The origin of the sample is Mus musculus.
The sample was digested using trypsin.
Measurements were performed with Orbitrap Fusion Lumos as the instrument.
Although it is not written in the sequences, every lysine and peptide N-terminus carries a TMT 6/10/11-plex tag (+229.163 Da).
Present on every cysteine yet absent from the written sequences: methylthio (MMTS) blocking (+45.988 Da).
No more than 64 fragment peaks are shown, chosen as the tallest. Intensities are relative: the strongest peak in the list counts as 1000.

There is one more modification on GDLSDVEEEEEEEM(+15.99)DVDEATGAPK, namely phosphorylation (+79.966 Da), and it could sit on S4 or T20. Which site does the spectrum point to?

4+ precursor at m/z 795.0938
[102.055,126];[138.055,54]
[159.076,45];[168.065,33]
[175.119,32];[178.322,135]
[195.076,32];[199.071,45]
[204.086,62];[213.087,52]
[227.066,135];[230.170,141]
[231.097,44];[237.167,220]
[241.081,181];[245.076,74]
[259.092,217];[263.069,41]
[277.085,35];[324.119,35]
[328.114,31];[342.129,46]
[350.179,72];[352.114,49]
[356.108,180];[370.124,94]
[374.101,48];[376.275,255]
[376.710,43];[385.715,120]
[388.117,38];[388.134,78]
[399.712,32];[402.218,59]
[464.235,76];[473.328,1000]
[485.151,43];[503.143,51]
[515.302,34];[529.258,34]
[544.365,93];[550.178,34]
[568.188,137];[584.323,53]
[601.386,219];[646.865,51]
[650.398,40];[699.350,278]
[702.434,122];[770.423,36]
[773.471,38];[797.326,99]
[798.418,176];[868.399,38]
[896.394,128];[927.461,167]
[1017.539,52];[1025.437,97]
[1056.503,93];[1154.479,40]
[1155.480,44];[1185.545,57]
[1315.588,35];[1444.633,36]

There is a fit between y5 at 702.434, b5 at 797.326 and b6 at 896.394 and S4, and none between y5 at 702.434, b5 at 797.326 and b6 at 896.394 and T20. With the modification at S4, the peptide reads GDLS(+79.97)DVEEEEEEEM(+15.99)DVDEATGAPK.

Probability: 99%
Matched peaks: y2 at 473.328 | b5-H3PO4 at 699.350 | y1 at 376.275 | y2^2+ at 237.167 | y4 at 601.386 | internal-EE at 259.092 | internal-EE-H2O at 241.081 | b6-H3PO4 at 798.418 | b7-H3PO4 at 927.461 | intact tag at 230.170 | internal-DE-H2O at 227.066 | b6 at 896.394 | immonium E at 102.055 | y5 at 702.434 | b5 at 797.326 | b7 at 1025.437 | internal-EEE-H2O at 370.124 | b8-H3PO4 at 1056.503 | y3 at 544.365 | internal-EEE at 388.134 | internal-DE at 245.076 | b2 at 402.218 | b9-H3PO4 at 1185.545 | b4-H3PO4 at 584.323 | y8 at 1017.539 | internal-TG at 159.076 | b8 isotope at 1155.480 | internal-EE-CO at 231.097 | internal-M(+15.99)D at 263.069 | b8 at 1154.479 | y6 at 773.471 | a6 at 868.399 | internal-EM(+15.99) at 277.085 | b3 at 515.302